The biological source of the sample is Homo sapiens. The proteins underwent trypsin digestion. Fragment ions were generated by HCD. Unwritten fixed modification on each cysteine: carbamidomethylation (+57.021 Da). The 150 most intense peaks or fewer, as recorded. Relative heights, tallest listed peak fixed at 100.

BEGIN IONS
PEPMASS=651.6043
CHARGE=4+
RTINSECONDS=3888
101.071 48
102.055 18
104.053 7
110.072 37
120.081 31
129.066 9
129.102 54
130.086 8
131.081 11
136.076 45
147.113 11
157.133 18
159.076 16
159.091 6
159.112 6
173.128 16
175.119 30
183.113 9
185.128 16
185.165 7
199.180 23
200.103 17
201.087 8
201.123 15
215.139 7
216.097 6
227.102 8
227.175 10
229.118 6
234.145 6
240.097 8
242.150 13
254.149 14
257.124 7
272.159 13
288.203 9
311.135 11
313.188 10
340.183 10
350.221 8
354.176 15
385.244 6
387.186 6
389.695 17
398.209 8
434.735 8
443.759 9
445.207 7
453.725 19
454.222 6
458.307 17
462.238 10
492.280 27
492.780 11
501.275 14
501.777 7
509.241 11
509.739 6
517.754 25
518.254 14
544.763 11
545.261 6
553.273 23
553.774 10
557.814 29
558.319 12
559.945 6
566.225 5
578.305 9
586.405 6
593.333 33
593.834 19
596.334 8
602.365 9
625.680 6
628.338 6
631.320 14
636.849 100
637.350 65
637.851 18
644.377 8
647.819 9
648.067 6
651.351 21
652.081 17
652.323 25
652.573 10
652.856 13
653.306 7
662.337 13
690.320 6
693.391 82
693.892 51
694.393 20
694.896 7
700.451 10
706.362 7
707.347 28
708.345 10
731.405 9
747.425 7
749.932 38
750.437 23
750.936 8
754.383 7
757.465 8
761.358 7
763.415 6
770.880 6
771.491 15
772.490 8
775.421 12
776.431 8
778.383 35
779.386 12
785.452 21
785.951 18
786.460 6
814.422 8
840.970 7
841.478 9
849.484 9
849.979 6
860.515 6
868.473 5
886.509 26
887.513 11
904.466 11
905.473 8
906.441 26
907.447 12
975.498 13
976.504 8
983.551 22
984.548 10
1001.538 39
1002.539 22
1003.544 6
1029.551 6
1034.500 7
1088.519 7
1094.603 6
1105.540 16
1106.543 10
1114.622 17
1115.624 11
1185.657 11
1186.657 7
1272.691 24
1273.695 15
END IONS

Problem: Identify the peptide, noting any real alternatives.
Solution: LVHNNEAQQAIISALDDANKGIIR
Confidence: 99%

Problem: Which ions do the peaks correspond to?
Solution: 101.071 Q immonium, 102.055 E immonium, 110.072 H immonium, 131.081 SA-CO internal, 157.133 AI-CO internal, 159.076 SA internal, 173.128 IS-CO internal, 175.119 y1+, 183.113 IS-H2O internal, 185.128 AI internal, 185.165 a2+, 199.180 II-CO internal, 200.103 AQ internal, 201.087 EA internal, 201.123 IS internal, 227.175 II internal, 229.118 LD internal, 254.149 ISA-H2O internal, 257.124 QQ internal, 272.159 ISA internal, 288.203 y2+, 313.188 QAI internal, 350.221 b3+, 354.176 b6++, 385.244 AIIS internal, 387.186 SALD internal, 389.695 b7++, 443.759 y8++, 445.207 b8-NH3++, 453.725 b8++, 454.222 b8++ 13C, 458.307 y4+, 501.275 y9++, 501.777 y9++ 13C, 509.241 b9-NH3++, 509.739 b9-NH3++ 13C, 517.754 b9++, 518.254 b9++ 13C, 544.763 b10-NH3++, 545.261 b10-NH3++ 13C, 553.273 b10++, 553.774 b10++ 13C, 557.814 y10++, 558.319 y10++ 13C, 578.305 b5+, 586.405 y5+, 593.333 y11++, 593.834 y11++ 13C, 628.338 y12-NH3++, 636.849 y12++, 637.350 y12++ 13C, 637.851 y12++ 13C2, 690.320 b6-NH3+, 693.391 y13++, 693.892 y13++ 13C, 694.393 y13++ 13C2, 694.896 y13++ 13C3, 700.451 y6+, 707.347 b6+, 708.345 b6+ 13C, 749.932 y14++, 750.437 y14++ 13C, 750.936 y14++ 13C2, 761.358 b7-NH3+, 771.491 y7+, 772.490 y7+ 13C, 778.383 b7+, 779.386 b7+ 13C, 785.452 y15++, 785.951 y15++ 13C, 840.970 y16-NH3++, 841.478 y16-NH3++ 13C, 849.484 y16++, 849.979 y16++ 13C, 868.473 precursor+++, 886.509 y8+, 887.513 y8+ 13C, 906.441 b8+, 907.447 b8+ 13C, 1001.538 y9+, 1002.539 y9+ 13C, 1003.544 y9+ 13C2, 1034.500 b9+, 1088.519 b10-NH3+, 1105.540 b10+, 1106.543 b10+ 13C, 1114.622 y10+, 1115.624 y10+ 13C, 1185.657 y11+, 1186.657 y11+ 13C, 1272.691 y12+, 1273.695 y12+ 13C

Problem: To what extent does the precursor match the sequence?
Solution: m/z calculated: 651.6030. Resulting error: +2.1 ppm.

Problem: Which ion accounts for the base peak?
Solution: The peak at m/z 636.849 is y12++: the last 12 residues (SALDDANKGIIR), charge 2+.

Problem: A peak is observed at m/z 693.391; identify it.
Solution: It is y13++ at m/z 693.391: the last 13 residues (ISALDDANKGIIR), charge 2+.

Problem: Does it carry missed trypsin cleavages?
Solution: Total missed: 1 (after K20).